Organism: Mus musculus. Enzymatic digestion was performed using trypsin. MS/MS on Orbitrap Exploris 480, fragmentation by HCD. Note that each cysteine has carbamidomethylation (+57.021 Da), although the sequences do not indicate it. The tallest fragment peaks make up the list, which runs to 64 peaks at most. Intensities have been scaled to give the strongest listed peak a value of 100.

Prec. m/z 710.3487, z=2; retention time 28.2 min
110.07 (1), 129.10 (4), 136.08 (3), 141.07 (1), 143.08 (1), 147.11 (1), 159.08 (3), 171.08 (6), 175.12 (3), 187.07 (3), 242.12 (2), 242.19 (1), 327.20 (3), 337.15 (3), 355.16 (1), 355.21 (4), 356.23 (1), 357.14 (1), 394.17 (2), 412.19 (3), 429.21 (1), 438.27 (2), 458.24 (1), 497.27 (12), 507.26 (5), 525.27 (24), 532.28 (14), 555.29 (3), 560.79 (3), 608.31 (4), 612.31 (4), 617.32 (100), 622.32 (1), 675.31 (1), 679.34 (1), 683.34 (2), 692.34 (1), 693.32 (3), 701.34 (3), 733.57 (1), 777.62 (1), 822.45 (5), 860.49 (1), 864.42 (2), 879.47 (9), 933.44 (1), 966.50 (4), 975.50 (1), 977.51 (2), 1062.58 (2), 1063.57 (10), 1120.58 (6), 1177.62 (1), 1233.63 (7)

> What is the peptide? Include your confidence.
GEP(ox)GPSGLPGPPGER (fairly high, 90%)

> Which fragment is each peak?
617.32,y13^2
525.27,int P(ox)GPSGL
532.28,y11^2
1063.57,y11
879.47,y9
1233.63,y13
171.08,int P(ox)G
1120.58,y12
822.45,y8
612.31,y6
966.50,y10
608.31,y13-H2O^2
175.12,y1
555.29,y5
412.19,int P(ox)GPSG
693.32,b8-H2O
187.07,b2
159.08,a2
701.34,precursor-H2O^2
560.79,y12^2
242.12,int GPS
692.34,y7-NH3
458.24,y4
143.08,int P(ox)G-CO
357.14,b4

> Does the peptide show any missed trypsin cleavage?
No, none.

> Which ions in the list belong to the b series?
b2 and b4.

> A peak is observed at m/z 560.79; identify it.
The ion y12^2 accounts for m/z 560.79: the last 12 residues (GPSGLPGPPGER), charge 2+.